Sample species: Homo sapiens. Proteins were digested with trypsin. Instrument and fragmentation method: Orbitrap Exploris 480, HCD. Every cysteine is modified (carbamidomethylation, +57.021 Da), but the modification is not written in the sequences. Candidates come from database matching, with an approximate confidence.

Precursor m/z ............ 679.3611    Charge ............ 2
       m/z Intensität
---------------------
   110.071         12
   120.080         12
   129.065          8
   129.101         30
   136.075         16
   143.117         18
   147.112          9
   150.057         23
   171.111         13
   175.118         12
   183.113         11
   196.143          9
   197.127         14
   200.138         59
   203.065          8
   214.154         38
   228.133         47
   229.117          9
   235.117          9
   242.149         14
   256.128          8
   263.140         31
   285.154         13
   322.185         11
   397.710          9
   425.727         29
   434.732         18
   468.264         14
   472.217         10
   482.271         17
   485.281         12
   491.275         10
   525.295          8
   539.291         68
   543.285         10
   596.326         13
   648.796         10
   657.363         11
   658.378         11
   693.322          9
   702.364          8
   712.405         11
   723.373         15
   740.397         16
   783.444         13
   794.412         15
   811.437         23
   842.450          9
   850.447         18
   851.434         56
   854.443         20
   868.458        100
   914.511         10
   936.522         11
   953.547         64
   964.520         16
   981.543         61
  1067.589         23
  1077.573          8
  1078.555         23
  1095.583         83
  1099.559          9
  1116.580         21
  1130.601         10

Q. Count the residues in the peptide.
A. 13 residues in total.

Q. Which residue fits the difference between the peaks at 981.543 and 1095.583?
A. The peaks are 114.040 apart, matching asparagine (N) with residue mass 114.043.

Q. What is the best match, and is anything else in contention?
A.
1. QISRPSAAGINLM (very strong, 99%)

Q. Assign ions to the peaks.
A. 129.065 internal AG | 143.117 internal GI-CO | 150.057 y1 | 171.111 internal GI | 200.138 internal IN-CO | 214.154 a2 | 228.133 internal IN | 242.149 b2 | 256.128 internal PSA | 263.140 y2 | 285.154 internal GIN | 397.710 b8-NH3 2+ | 425.727 b9-H2O 2+ | 434.732 b9 2+ | 482.271 b10-H2O 2+ | 485.281 b4 | 491.275 b10 2+ | 539.291 b11-H2O 2+ | 596.326 b12-NH3 2+ | 712.405 a7 | 723.373 b7-NH3 | 740.397 b7 | 783.444 a8 | 794.412 b8-NH3 | 811.437 b8 | 850.447 b9-H2O | 851.434 b9-NH3 | 868.458 b9 | 953.547 a10 | 964.520 b10-NH3 | 981.543 b10 | 1067.589 a11 | 1077.573 b11-H2O | 1078.555 b11-NH3 | 1095.583 b11 | 1099.559 y11-NH3 | 1116.580 y11

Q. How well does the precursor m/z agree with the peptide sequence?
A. The error is -7.9 ppm, given a calculated m/z of 679.3665.

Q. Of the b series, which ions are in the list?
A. b2, b4, b7, b8, b9, b10 and b11.

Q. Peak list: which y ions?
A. y1, y2 and y11.

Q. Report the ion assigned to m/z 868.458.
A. The peak at m/z 868.458 comes from b9, that is, the first 9 residues (QISRPSAAG), charge 1+.